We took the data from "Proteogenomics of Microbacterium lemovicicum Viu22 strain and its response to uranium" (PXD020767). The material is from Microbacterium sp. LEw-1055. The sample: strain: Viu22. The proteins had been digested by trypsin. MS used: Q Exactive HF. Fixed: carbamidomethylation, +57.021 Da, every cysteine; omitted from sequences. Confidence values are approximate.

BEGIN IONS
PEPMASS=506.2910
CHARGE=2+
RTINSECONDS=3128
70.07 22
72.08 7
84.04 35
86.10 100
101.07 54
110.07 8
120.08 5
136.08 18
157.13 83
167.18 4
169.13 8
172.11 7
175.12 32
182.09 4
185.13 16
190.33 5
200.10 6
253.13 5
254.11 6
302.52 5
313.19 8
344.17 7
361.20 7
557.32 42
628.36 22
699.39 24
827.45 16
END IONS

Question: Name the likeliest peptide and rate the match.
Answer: AIQAAPVWR 0.99

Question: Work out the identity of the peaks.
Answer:
70.07 Imm-P
72.08 Imm-V
84.04 Imm-Q-NH3
86.10 Imm-L/I
101.07 Imm-Q
157.13 a2
172.11 internal-QA-CO
175.12 y1
185.13 b2
200.10 internal-QA
313.19 b3
344.17 y2-NH3
361.20 y2
557.32 y4
628.36 y5
699.39 y6
827.45 y7

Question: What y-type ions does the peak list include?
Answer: y1, y2, y4, y5, y6 and y7.